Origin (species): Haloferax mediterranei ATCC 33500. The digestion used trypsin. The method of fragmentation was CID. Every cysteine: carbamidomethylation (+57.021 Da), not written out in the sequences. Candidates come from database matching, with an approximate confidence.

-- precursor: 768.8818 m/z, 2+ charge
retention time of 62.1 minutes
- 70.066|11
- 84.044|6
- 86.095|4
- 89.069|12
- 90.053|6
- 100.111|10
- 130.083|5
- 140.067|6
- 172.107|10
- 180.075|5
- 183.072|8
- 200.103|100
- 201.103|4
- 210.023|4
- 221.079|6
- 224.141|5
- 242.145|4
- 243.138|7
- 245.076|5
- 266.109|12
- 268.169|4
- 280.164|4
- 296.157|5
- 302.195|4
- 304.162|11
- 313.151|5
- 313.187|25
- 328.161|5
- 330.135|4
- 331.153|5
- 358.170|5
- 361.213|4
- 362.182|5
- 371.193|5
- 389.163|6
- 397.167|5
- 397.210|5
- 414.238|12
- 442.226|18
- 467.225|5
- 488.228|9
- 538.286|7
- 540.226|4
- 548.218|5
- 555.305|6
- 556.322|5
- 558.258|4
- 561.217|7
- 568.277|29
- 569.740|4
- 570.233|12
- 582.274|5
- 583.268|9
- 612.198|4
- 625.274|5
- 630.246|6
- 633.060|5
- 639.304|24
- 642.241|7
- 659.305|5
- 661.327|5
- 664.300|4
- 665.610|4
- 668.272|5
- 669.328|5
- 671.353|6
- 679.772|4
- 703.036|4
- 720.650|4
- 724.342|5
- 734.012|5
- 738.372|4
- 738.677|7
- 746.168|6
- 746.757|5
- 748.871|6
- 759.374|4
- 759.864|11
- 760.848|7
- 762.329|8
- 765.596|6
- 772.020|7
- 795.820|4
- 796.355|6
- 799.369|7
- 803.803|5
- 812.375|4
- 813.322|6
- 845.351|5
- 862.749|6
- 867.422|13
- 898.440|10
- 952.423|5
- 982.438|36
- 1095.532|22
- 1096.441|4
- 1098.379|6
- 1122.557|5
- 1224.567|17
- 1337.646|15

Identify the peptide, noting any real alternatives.
AQLELDEVATYER, 99%

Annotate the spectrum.
* 84.04 = imm(E-H2O)
* 86.10 = imm(L/I)
* 172.11 = a2
* 183.07 = b2-NH3
* 200.10 = b2
* 245.08 = int DE
* 296.16 = b3-NH3
* 304.16 = y2
* 313.19 = b3
* 442.23 = b4
* 467.23 = y3
* 538.29 = b5-NH3
* 555.31 = b5
* 568.28 = y4
* 639.30 = y5
* 669.33 = y11 2+
* 724.34 = y12-H2O 2+
* 738.37 = y6
* 759.86 = p-H2O 2+
* 799.37 = b7
* 867.42 = y7
* 898.44 = b8
* 982.44 = y8
* 1095.53 = y9
* 1224.57 = y10
* 1337.65 = y11

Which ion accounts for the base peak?
The ion observed at m/z 200.103 is b2. It represents the first 2 residues (AQ), charge 1+.

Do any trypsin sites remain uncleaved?
No.